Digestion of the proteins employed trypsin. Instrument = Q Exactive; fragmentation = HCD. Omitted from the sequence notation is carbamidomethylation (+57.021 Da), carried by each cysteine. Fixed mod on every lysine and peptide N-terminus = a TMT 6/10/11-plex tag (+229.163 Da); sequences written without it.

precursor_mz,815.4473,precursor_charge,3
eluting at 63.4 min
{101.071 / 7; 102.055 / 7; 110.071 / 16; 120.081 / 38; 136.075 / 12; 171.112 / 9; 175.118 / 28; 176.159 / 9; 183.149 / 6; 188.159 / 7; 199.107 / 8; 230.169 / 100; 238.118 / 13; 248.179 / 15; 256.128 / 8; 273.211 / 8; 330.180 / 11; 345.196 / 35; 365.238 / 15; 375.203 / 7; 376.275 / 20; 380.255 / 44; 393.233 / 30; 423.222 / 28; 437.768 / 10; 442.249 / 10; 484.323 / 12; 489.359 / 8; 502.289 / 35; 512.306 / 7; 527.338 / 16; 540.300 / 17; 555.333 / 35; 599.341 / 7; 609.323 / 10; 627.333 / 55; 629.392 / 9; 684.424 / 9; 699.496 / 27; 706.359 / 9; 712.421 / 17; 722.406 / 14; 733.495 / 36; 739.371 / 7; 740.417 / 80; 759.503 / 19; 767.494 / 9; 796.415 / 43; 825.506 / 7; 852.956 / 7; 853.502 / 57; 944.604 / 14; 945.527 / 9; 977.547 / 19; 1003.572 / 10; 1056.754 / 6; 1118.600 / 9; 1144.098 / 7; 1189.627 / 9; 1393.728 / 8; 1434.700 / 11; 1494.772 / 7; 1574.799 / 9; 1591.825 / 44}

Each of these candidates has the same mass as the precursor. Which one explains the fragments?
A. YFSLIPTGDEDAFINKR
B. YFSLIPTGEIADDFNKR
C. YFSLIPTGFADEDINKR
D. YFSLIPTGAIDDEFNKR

Selected: C, YFSLIPTGFADEDINKR. Ion types: b and y; matched: 13 for A, 11 for B, 18 for C and 11 for D.

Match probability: 99%
Assignments:
y_1 175.118
y_4 759.503
y_4++ 380.255
y_5++ 437.768
y_6 1003.572
y_6++ 502.289
y_7 1118.600
y_8 1189.627
y_10 1393.728
y_11 1494.772
y_12 1591.825
y_12++ 796.415
y_13++ 852.956
b_1 393.233
b_2 540.300
b_3 627.333
b_4 740.417
b_5 853.502
y_3-NH3 629.392
y_11-NH3++ 739.371
y_12-NH3 1574.799
b_3-H2O 609.323
b_4-H2O 722.406
a_1 365.238
a_2 512.306
a_3 599.341
a_4 712.421
a_5 825.506
int(PT-CO) 171.112
int(PT) 199.107
int(PTG-H2O) 238.118
int(PTG) 256.128
E immonium 102.055
F immonium 120.081
Y immonium 136.075
cleaved tag 230.169
Apparently also in the isolation window: DPLPPLDPQAIKPILK (3+), giving y_1 376.275, b_2 442.249, y_2 489.359, b_3 555.333, y_4 699.496, b_7 977.547, y_5 1056.754